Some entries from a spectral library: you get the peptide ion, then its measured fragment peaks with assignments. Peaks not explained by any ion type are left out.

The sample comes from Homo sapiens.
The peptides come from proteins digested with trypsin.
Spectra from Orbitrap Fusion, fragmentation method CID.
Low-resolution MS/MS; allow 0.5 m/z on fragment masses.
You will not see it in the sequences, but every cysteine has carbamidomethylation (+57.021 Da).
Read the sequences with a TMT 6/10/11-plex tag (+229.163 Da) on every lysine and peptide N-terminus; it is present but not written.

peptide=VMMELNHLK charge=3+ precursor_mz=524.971
313.74[15] (y3++); 370.74[4] (y4++); 376.26[39] (y1+); 377.25[3] (y1+ iso1); 427.40[8] (y5++); 489.34[32] (y2+); 490.42[5] (y2+ iso1); 519.32[100] (precursor-H2O+++)
542.86[37] (b7++); 591.39[3] (b3+); 599.45[19] (b8++); 622.81[2] (y8++); 626.45[6] (y3+); 627.36[1] (y3+ iso1); 720.34[14] (b4+); 721.24[3] (b4+ iso1)
833.42[7] (b5+); 834.44[2] (b5+ iso1); 947.46[18] (b6+); 948.40[5] (b6+ iso1)
Certainty: 99%

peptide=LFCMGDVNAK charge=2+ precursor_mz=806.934
343.12[27] (b1+); 376.23[27] (y1+); 447.23[14] (y2+); 462.19[9] (a2+); 490.24[20] (b2+); 561.32[15] (y3+); 650.40[19] (b3+); 660.37[85] (y4+)
781.33[27] (b4+); 798.24[33] (precursor-H2O++); 832.36[26] (y6+); 953.39[100] (b6+); 954.42[40] (b6+ iso1); 963.31[26] (y7+); 1052.49[16] (b7+); 1105.47[16] (y8-H2O+)
1123.43[24] (y8+); 1166.42[20] (b8+); 1237.55[21] (b9+); 1270.54[54] (y9+); 1271.54[9] (y9+ iso1)
Certainty: 99%